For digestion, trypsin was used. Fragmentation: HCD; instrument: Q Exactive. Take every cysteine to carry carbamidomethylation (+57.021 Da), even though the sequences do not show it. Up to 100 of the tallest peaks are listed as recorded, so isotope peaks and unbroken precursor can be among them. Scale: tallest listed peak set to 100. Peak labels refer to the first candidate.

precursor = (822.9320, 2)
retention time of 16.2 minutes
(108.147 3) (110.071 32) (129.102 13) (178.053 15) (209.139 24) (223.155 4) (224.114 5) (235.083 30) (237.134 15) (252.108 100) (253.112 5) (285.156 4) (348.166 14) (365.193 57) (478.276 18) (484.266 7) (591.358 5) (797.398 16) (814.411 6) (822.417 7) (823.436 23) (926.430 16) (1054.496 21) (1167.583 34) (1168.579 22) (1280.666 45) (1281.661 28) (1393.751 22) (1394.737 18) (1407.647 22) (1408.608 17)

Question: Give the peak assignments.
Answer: y4 484.27 | y7 +NAQ 797.40 | y9 +QE 1054.50 | y10 +L 1167.58 | y11 +I 1280.67 | y12 +I 1393.75 | b2 +NH 252.11 | b3 +I 365.19 | b4 +I 478.28 | b5 +L 591.36 | b2-NH3 235.08 | b3-NH3 348.17 | a2 224.11 | prec-NH3++ 814.41 | immonium H 110.07 | b2 isotope 253.11 | y10 isotope 1168.58 | y11 isotope 1281.66

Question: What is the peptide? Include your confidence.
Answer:
* NHIILQENAQHATR, confident, 99%

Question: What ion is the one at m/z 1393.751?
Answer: m/z 1393.751 is identified as y12, representing the last 12 residues (IILQENAQHATR), charge 1+.

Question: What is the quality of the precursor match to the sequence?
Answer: The calculated m/z is 822.9319, so the error is +0.1 ppm.

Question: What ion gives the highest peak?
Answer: The identity of the m/z 252.108 peak is b2: the first 2 residues (NH), charge 1+.

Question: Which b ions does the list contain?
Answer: b2, b3, b4 and b5.